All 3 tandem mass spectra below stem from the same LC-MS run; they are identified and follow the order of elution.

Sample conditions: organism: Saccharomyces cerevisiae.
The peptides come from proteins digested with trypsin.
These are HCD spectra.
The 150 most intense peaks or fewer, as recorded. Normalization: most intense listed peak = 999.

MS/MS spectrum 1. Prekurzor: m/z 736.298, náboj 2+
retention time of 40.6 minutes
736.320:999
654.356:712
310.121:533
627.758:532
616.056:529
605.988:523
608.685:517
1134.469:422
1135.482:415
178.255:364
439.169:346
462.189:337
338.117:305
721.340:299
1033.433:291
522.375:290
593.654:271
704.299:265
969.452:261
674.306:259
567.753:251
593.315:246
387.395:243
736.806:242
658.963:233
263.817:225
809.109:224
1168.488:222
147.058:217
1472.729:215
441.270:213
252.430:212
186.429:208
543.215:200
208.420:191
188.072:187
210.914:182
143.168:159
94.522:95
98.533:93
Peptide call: C[+71.0371]YTC[+71.0371]GQAGHM[+15.9949]SR 90%
Assignments:
mz,ion
147.058,a1
310.121,a2
338.117,b2
439.169,b3
567.753,y10(2+)
674.306,y6
704.299,precursor-64(2+)
1033.433,y9
1134.469,y10
1135.482,y10 iso1

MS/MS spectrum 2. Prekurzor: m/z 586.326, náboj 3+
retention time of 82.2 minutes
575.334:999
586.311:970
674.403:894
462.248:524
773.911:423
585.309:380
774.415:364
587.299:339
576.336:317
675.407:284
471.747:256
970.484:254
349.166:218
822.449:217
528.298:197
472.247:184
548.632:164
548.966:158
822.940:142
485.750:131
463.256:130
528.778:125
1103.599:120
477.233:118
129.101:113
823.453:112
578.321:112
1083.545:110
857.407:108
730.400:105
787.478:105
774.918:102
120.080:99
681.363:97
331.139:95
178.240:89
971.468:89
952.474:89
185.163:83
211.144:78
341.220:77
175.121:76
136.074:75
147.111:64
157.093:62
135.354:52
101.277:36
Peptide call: LPSVEKDSNIVILC[+71.0371]R 90%
Assignments:
mz,ion
175.121,y1
211.144,b2
349.166,y2
462.248,y3
463.256,y3 iso1
477.233,b9-17(2+)
485.750,b9(2+)
548.632,y14(3+)
548.966,y14(3+) iso1
575.334,y4
576.336,y4 iso1
674.403,y5
675.407,y5 iso1
730.400,y12(2+)
773.911,y13(2+)
774.415,y13(2+) iso1
774.918,y13(2+) iso2
787.478,y6
822.449,y14(2+)
952.474,b9-18
970.484,b9
1103.599,y9

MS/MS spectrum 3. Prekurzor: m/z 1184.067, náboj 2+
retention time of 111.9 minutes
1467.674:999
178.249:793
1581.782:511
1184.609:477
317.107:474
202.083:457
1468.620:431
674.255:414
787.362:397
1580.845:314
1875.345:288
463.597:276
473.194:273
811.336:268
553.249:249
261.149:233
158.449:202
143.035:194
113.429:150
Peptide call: NSDLEDIISSIQQLEEEYNK 90%
Assignments:
mz,ion
202.083,b2
261.149,y2
317.107,b3
553.249,y4
674.255,b6
787.362,b7
811.336,y6
1467.674,y12